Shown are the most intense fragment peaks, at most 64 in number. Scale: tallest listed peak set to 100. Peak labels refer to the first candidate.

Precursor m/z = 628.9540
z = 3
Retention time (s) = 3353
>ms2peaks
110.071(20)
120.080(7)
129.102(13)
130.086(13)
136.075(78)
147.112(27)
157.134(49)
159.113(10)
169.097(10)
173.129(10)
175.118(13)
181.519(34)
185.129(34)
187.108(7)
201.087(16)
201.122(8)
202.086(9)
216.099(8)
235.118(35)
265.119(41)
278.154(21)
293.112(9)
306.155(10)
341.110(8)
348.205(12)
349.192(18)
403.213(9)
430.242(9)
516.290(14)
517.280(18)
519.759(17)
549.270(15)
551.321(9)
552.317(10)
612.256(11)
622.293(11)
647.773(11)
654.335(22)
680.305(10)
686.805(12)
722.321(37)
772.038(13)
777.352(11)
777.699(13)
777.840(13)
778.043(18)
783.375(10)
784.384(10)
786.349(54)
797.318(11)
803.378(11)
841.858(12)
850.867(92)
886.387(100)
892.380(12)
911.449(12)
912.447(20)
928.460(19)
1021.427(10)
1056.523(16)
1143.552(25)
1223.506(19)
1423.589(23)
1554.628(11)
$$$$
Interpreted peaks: 147.112 y1 +K | 278.154 y2 +M | 349.192 y3 +A | 549.270 y5 +AE | 680.305 y6 +M | 686.805 y11 2+ | 722.321 y12 2+ +A | 786.349 y13 2+ +Q | 850.867 y14 2+ +E | 886.387 y15 2+ +A | 185.129 b2 +LA | 129.102 y1-H2O | 130.086 y1-NH3 | 777.352 y13-H2O 2+ | 777.840 y13-NH3 2+ | 841.858 y14-H2O 2+ | 157.134 a2 | 201.087 internal AE | 136.075 Imm-Y
Ranked matches: {"LAEQAERYDEMAEAMK": "99%"}
Precursor error: +0.4 ppm
Share of listed intensity explained: 49%
Bonds covered: 10 of 15
From protein: 14-3-3 protein (TGME49_263090, A0A125YLJ4)
Location: 75-90
Observed mass: 1883.840 Da

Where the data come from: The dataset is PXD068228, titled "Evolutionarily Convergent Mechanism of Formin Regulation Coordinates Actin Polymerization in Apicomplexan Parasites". The origin of the sample is Toxoplasma gondii ME49. Conditions of this sample: strain: ME49; extract: in-gel tryptic digest. The proteins were cleaved with trypsin. Instrument used: Orbitrap Eclipse.